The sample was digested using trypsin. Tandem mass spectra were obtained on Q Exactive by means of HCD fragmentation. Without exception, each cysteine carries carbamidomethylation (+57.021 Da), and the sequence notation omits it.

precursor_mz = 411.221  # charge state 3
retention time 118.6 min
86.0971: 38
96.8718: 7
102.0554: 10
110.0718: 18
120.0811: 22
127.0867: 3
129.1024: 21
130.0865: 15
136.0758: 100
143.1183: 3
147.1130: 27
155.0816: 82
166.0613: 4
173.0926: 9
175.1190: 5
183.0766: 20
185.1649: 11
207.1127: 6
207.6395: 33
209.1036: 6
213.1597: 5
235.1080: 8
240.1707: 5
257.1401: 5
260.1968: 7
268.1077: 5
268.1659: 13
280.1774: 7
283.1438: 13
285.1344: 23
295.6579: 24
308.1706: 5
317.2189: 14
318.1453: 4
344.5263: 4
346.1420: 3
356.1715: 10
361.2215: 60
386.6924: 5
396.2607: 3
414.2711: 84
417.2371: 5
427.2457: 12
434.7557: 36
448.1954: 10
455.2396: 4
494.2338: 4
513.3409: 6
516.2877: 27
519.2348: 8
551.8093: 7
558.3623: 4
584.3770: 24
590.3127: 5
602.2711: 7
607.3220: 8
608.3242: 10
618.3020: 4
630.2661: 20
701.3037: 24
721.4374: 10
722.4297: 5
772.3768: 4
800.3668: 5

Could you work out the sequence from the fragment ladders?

Neutral mass 1230.641 Da (precursor m/z 411.221, 3+).

y series, read from the C-terminus, starting from water plus a proton (19.018):
y1 147.1130: +128.0952 = K
y2 260.1968: +113.0838 = L/I
y3 317.2189: +57.0221 = G
y4 414.2711: +97.0522 = P
y5 513.3409: +99.0698 = V
y6 584.3770: +71.0361 = A
y7 721.4374: +137.0604 = H
The whole peptide (MH+) lies 510.21 above the last y ion, matching unidentified residues

Together the steps give <gap 510.21>HAVPGLK, with each open stretch written as its mass. Any L could be I.

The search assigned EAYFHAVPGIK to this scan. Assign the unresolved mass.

EAYF weighs 510.211, for the gap of 510.21.
Peptide mass: 1230.640 Da (calculated).

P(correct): 0.99
Assignments: imm. Y at 136.0758 | y4 at 414.2711 | internal PG at 155.0816 | y7++ at 361.2215 | imm. L/I at 86.0971 | y8++ at 434.7557 | y4++ at 207.6395 | y1 at 147.1130 | y9++ at 516.2877 | y6 at 584.3770 | b6-H2O at 701.3037 | internal FH at 285.1344 | imm. F at 120.0811 | y1-H2O at 129.1024 | b5-H2O at 630.2661 | b2-H2O at 183.0766 | imm. H at 110.0718 | y1-NH3 at 130.0865 | y3 at 317.2189 | internal AVP at 268.1659 | internal YFH at 448.1954 | y7 at 721.4374 | internal FHA at 356.1715 | a1 at 102.0554 | a2 at 173.0926 | internal AY at 235.1080 | internal AYFH at 519.2348 | y2 at 260.1968 | y10++ at 551.8093 | internal AY-CO at 207.1127 | internal HA at 209.1036 | y5 at 513.3409 | internal FH-CO at 257.1401 | b7-H2O at 800.3668 | internal HAV at 308.1706 | y9+++ at 344.5263 | internal FHAV at 455.2396 | y4-H2O at 396.2607 | b3-H2O at 346.1420 | internal PG-CO at 127.0867